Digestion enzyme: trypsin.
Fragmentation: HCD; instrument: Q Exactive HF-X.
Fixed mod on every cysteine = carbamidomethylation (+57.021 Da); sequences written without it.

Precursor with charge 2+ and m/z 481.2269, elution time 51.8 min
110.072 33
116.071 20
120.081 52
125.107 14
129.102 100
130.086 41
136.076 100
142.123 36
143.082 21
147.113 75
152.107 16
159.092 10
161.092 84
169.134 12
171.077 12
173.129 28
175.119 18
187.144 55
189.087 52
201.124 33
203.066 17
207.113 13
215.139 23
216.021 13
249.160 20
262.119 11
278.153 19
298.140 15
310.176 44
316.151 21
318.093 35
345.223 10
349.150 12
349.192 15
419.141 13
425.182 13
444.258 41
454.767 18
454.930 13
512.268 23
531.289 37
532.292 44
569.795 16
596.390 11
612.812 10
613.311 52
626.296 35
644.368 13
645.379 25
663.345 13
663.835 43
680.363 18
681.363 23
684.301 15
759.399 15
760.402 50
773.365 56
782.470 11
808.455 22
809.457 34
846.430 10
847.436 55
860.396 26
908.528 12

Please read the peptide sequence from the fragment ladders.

Since the precursor at m/z 481.2269 has charge 2+, its neutral mass is 960.439 Da.

y series, read from the C-terminus, beginning at water plus a proton (19.018):
y1 147.113: +128.095 = K
y2 278.153: +131.040 = M
y3 349.192: +71.039 = A
y5 626.296: +277.104 = a gap, perhaps N + Y
y6 773.365: +147.069 = F
y7 860.396: +87.031 = S
MH+ - last y ion: 101.05 = T

b-ion ladder, read starting at the N-terminus, from a single proton (1.007):
b2 189.087: +188.080 = a gap, perhaps G + M, or S + T
b? 684.301: +495.214 = a gap that this step does not resolve
What remains between the final b ion and the whole peptide (MH+, less water)? 259.13 = a gap, perhaps K + M

Together the steps give TSF[277.104]AMK, with each open stretch written as its mass.

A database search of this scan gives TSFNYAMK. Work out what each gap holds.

- NY: calculated 277.106, observed 277.104
Peptide mass: 960.438 Da (calculated).

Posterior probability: 99%
Identified fragments:
- y1, 147.113
- y2, 278.153
- y3, 349.192
- y5, 626.296
- y6, 773.365
- y7, 860.396
- b2, 189.087
- b6, 684.301
- y1-H2O, 129.102
- y1-NH3, 130.086
- b2-H2O, 171.077
- a2, 161.092
- internal-SFN, 349.150
- internal-FNY, 425.182
- F immonium, 120.081
- Y immonium, 136.076